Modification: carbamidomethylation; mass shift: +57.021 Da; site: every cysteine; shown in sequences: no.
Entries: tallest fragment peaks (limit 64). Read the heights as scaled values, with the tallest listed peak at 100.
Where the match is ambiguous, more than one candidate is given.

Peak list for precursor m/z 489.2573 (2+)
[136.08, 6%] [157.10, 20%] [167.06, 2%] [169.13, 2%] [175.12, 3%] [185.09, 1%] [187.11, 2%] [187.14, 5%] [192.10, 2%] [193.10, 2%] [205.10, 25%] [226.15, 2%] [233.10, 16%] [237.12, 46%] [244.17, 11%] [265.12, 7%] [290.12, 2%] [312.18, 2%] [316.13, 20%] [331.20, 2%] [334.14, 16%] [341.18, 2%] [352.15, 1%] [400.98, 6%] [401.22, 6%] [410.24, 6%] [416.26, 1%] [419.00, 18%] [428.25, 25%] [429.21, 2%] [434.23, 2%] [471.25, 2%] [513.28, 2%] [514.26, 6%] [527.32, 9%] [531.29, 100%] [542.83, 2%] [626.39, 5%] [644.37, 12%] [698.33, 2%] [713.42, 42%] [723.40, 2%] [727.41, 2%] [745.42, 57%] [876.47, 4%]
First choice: TMTIPTSAR
Reliability: high
PTMs: none; Monoisotopic mass: 976.5012 Da; Explained intensity: 51%; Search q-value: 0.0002; Measured neutral mass: 976.500 Da; Order not fixed by the main ion series: T1-M2, T6-A8
Assignments: [(175.12, "y1"), (205.10, "a2"), (233.10, "b2"), (316.13, "b3-H2O"), (334.14, "b3"), (434.23, "y4"), (513.28, "y5-H2O"), (514.26, "y5-NH3"), (531.29, "y5"), (644.37, "y6"), (727.41, "y7-H2O"), (745.42, "y7")]

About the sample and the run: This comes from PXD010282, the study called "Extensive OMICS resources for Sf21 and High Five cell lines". Organisms in this study: Spodoptera frugiperda and Trichoplusia ni. The sample: strain: High Five; material: cells; extract: tryptic peptides, high pH reversed-phase prefractionated; method: MaxQuant Andromeda peak list, HCD FTMS. enzyme=trypsin. Peaks come from MaxQuant's processed lists, in which most multiply charged fragments are given as 1+.